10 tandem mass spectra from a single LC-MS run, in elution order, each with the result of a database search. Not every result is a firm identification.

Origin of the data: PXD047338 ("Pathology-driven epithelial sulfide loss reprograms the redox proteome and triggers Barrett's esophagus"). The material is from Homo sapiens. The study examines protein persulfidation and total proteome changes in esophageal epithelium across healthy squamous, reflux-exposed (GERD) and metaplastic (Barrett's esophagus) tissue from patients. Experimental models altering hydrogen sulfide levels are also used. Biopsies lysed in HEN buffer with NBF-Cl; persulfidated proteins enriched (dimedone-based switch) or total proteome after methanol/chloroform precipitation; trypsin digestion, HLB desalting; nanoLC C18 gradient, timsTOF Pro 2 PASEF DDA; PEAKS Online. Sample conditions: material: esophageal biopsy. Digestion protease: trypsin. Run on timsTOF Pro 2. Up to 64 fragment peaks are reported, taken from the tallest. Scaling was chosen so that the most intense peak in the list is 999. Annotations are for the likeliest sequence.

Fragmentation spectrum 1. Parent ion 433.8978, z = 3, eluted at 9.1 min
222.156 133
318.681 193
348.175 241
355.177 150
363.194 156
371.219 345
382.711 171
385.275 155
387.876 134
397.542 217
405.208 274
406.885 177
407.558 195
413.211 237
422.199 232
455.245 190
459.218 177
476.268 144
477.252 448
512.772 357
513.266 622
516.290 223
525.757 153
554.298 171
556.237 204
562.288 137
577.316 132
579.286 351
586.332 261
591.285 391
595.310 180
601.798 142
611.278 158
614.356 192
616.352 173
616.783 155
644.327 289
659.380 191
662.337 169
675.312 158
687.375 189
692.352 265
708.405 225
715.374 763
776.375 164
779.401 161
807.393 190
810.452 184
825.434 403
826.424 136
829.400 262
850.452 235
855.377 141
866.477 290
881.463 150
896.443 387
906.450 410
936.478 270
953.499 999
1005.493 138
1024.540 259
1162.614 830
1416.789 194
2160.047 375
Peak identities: {"y4": 595.31, "y5": 708.41, "y7": 866.48, "y8": 953.50, "y8++": 477.25, "y9": 1024.54, "y9++": 512.77, "y3-NH3": 422.20, "y4-H2O": 577.32, "y8-NH3": 936.48}
Suggested sequence: M(ox)KASGTLREYK - 99%
Mods: oxidation on M1 | Elemental formula: C55H94N16O18S | Monoisotopic mass: 1298.6653 Da | Precursor mass error: +4.8 ppm | Neutral mass: 1298.672 Da

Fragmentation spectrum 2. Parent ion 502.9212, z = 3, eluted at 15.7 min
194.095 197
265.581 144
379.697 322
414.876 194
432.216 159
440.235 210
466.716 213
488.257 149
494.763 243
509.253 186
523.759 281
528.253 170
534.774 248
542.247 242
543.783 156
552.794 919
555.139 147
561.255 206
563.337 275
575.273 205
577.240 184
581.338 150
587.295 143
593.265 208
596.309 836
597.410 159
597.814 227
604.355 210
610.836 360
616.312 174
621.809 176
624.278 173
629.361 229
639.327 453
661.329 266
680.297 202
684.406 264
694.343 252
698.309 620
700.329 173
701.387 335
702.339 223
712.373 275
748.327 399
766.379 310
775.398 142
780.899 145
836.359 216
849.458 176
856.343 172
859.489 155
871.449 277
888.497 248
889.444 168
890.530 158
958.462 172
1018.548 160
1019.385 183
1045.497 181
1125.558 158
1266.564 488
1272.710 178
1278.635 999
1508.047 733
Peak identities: {"y5": 581.34, "y8": 888.50, "y10++": 552.79, "y11++": 596.31, "y12": 1278.64, "y5-H2O": 563.34, "y10-H2O++": 543.78, "y11-H2O++": 587.30}
Suggested sequence: EVSSSEGIHHPISK - 90%
Mods: none | Elemental formula: C64H103N19O23 | Monoisotopic mass: 1505.7474 Da | Precursor mass error: -3.7 ppm | Neutral mass: 1505.742 Da

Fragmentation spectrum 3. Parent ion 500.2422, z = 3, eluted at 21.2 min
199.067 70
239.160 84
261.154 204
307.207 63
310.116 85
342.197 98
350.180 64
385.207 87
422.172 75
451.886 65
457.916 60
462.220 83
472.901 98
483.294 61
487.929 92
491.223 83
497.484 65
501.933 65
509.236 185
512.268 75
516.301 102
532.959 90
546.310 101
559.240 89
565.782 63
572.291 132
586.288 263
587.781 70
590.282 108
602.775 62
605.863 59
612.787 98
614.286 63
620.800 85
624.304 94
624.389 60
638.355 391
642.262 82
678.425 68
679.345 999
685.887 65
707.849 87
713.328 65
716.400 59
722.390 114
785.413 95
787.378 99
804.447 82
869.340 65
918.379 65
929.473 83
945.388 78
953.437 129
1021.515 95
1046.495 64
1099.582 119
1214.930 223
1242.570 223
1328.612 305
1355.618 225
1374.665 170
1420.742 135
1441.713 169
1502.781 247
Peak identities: {"y2": 261.15, "y5": 638.36, "y11": 1242.57, "y11-H2O++": 612.79, "b5-NH3": 509.24, "b9-NH3": 945.39}
Suggested sequence: QKPGDSTM(ox)TYLNK - 90%
Mods: oxidation on M8 | Elemental formula: C63H103N17O23S | Monoisotopic mass: 1497.7133 Da | Precursor mass error: -5.7 ppm | Neutral mass: 1497.705 Da

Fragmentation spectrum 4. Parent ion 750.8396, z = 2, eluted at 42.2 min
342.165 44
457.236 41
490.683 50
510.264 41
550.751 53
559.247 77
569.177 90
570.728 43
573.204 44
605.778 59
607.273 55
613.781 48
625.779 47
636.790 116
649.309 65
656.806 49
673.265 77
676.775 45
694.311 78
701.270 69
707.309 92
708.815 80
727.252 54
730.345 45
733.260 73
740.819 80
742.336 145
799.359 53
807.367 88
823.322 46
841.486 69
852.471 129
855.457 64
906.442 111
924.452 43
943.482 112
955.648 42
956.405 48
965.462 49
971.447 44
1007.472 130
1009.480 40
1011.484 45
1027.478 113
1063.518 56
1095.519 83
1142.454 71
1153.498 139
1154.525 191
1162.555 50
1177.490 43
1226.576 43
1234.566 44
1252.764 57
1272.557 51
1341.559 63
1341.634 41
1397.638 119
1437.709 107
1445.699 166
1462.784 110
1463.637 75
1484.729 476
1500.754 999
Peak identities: {"y7": 807.37, "y8": 906.44, "y9": 1007.47, "y10": 1154.53, "y13++": 707.31, "b7": 694.31, "y4-NH3": 457.24, "y9-CH4SO": 943.48, "b8-H2O": 823.32, "precursor-NH3++": 742.34}
Suggested sequence: SSTAM(ox)TVM(ox)ADLGER - 90%
Mods: oxidation on M5 and oxidation on M8 | Elemental formula: C58H101N17O25S2 | Monoisotopic mass: 1499.6596 Da | Precursor mass error: +3.4 ppm | Neutral mass: 1499.665 Da

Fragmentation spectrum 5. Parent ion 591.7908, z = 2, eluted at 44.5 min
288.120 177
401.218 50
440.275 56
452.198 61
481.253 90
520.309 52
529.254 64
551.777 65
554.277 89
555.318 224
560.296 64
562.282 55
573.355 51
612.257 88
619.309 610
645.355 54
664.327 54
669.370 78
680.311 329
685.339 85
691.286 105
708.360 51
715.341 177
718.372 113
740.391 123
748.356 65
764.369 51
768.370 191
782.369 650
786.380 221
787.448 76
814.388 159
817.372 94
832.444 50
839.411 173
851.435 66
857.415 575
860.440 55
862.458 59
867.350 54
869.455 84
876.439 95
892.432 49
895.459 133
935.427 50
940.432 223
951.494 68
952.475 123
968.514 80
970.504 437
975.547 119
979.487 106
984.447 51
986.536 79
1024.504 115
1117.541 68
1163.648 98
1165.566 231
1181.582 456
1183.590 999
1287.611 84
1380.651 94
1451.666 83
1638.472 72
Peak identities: {"y5": 619.31, "y6": 782.37, "y7": 895.46, "y8": 1024.50, "b3": 288.12, "y6-CH4SO": 718.37, "y6-H2O": 764.37}
Suggested sequence: SAEIYPIM(ox)DK - 90%
Mods: oxidation on M8 | Elemental formula: C52H83N11O18S | Monoisotopic mass: 1181.5638 Da | Precursor mass error: +2.7 ppm | Neutral mass: 1181.567 Da

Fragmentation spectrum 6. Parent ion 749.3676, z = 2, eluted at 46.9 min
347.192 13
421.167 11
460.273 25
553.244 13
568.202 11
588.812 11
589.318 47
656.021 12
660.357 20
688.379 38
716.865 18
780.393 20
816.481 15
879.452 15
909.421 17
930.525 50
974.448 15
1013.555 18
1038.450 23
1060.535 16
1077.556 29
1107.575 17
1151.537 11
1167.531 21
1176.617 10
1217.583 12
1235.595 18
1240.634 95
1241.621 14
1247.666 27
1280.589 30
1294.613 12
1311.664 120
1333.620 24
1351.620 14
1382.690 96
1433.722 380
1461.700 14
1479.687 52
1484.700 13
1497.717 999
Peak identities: {"y4": 460.27, "y8": 930.53, "y9": 1077.56, "b3": 421.17, "b4": 568.20, "b8": 1038.45, "b10": 1280.59, "b11": 1351.62, "y9-NH3": 1060.54, "b11-H2O": 1333.62, "precursor": 1497.72}
Suggested sequence: YEQM(ox)KRDAEIAK - 85%; else other - 15%
Mods: oxidation on M4 | Elemental formula: C63H104N18O22S | Monoisotopic mass: 1496.7293 Da | Precursor mass error: -5.8 ppm | Neutral mass: 1496.721 Da

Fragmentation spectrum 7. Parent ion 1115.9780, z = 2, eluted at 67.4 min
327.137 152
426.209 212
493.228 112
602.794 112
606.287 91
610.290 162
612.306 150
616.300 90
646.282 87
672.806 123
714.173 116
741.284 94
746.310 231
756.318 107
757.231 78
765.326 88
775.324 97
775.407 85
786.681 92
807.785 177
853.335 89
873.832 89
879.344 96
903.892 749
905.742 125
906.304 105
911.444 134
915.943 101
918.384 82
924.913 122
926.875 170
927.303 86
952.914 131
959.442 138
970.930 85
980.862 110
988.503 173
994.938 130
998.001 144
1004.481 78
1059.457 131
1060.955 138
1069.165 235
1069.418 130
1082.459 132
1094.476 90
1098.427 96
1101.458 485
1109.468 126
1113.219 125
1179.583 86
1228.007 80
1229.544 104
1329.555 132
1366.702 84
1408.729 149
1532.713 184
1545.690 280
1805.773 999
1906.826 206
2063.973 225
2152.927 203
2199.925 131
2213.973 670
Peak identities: {"y9": 1101.46, "y11": 1329.56, "y15": 1805.77, "y16++": 952.91, "b2": 327.14, "b3": 426.21, "b5": 610.29}
Suggested sequence: YYVPSYEEVM(ox)NTNYSEAR - 90%
Mods: oxidation on M10 | Elemental formula: C98H139N23O35S | Monoisotopic mass: 2229.9525 Da | Precursor mass error: -4.9 ppm | Neutral mass: 2229.941 Da

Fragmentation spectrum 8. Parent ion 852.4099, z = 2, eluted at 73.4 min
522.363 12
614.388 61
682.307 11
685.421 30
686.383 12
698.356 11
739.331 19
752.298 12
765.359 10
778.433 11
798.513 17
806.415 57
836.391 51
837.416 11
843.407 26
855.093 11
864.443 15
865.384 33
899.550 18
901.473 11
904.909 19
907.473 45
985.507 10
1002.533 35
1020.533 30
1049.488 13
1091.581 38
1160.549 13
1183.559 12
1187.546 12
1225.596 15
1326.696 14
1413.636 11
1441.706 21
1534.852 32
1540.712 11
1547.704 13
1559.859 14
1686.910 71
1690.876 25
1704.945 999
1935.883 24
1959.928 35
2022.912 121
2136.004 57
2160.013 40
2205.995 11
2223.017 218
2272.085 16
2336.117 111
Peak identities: {"y6": 682.31, "y7": 739.33, "y11": 1183.56, "y14": 1540.71, "b6": 765.36, "precursor-H2O++": 843.41}
Suggested sequence: YKDNPFSLGESFGSR - 90%
Mods: none | Elemental formula: C76H110N20O25 | Monoisotopic mass: 1702.7951 Da | Precursor mass error: +6.0 ppm | Neutral mass: 1702.805 Da

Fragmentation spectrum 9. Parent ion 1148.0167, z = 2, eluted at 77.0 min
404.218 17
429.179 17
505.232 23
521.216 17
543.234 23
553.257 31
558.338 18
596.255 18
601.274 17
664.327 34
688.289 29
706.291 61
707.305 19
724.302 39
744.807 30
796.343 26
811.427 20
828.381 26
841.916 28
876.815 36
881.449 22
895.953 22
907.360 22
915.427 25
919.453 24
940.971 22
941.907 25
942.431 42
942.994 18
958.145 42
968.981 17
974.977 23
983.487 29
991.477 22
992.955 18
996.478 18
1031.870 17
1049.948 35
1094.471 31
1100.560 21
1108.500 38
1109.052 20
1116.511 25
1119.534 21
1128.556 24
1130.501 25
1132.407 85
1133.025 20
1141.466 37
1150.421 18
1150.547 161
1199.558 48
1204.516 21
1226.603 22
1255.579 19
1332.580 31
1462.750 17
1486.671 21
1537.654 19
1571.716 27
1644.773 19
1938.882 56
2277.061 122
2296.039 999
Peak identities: {"y3": 404.22, "y5": 664.33, "y8": 983.49, "y10": 1199.56, "y14": 1571.72, "b7": 724.30, "b7-H2O": 706.29}
Suggested sequence: YTDVSSAADSVESTAFIM(ox)EQK - 90%
Mods: oxidation on M18 | Elemental formula: C97H151N23O39S | Monoisotopic mass: 2294.0260 Da | Precursor mass error: -3.1 ppm | Neutral mass: 2294.019 Da

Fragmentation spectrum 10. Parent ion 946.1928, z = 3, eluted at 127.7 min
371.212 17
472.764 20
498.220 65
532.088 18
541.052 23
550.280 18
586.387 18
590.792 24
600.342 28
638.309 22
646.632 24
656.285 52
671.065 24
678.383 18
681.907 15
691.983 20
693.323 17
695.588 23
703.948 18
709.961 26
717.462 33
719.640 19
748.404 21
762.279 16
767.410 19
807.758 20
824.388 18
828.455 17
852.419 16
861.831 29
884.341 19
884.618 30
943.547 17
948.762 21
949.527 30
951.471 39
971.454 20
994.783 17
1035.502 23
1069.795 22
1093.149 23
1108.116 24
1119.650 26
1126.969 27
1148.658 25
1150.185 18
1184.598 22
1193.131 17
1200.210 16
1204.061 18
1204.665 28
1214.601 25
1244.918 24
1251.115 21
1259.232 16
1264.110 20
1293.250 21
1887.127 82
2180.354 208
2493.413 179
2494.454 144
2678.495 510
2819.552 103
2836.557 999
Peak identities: {"y18++": 943.55, "y22++": 1148.66, "y24": 2494.45, "y26": 2678.50, "b7": 656.29, "b9": 852.42, "b10": 951.47, "precursor": 2836.56, "int. PSPTD": 498.22}
Suggested sequence: ASPSPTDPVVPAVPIGPPPAGFRDILLR - 60%; else other - 40%
Neutral mass: 2835.557 Da